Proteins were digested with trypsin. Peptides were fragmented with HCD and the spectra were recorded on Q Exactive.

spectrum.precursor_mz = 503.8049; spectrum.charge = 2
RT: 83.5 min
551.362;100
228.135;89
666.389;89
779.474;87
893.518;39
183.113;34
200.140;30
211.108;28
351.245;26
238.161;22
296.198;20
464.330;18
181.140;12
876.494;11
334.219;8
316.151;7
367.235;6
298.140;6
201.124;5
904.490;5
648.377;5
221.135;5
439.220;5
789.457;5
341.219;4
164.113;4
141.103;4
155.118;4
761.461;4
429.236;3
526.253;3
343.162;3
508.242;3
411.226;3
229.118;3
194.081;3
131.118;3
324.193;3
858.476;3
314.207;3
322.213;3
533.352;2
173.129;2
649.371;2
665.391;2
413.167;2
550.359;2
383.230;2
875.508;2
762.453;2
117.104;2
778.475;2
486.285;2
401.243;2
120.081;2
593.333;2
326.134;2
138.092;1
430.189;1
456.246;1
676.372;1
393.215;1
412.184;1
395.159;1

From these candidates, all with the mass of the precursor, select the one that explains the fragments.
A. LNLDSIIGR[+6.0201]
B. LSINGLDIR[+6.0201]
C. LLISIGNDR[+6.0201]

Candidate A. Series b and y, matched ions: 11 for A, 4 for B and 2 for C.

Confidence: high
Identified fragments: 164.113: y1-NH3 | 173.129: internal SI-CO | 181.140: y1 | 183.113: internal SI-H2O | 200.140: a2 | 201.124: internal SI | 211.108: b2-NH3 | 221.135: y2-NH3 | 228.135: b2 | 229.118: internal LD | 238.161: y2 | 296.198: internal SII-H2O | 298.140: internal LDS-H2O | 314.207: internal SII | 316.151: internal LDS | 324.193: b3-NH3 | 334.219: y3-NH3 | 341.219: b3 | 343.162: internal NLD | 351.245: y3 | 429.236: internal LDSI | 439.220: b4-NH3 | 456.246: b4 | 464.330: y4 | 526.253: b5-NH3 | 533.352: y5-H2O | 551.362: y5 | 648.377: y6-H2O | 666.389: y6 | 761.461: y7-H2O | 762.453: y7-NH3 | 779.474: y7 | 875.508: y8-H2O | 876.494: y8-NH3 | 893.518: y8